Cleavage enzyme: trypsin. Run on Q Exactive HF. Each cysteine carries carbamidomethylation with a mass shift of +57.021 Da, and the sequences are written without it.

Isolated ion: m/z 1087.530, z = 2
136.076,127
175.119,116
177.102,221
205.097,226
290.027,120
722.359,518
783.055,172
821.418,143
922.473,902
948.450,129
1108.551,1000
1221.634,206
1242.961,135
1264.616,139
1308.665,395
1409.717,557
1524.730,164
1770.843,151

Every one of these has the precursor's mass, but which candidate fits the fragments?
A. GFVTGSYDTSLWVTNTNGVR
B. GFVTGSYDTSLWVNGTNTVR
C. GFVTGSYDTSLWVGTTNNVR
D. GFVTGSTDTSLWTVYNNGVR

D fits best. In terms of matched b and y ions, the counts are 2 for A, 2 for B, 2 for C and 10 for D.

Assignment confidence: 99%
Fragment assignments:
- imm. Y, 136.08
- y(1), 175.12
- a(2), 177.10
- b(2), 205.10
- y(6), 722.36
- y(7), 821.42
- y(8), 922.47
- y(9), 1108.55
- y(10), 1221.63
- y(11), 1308.67
- y(12), 1409.72
- y(13), 1524.73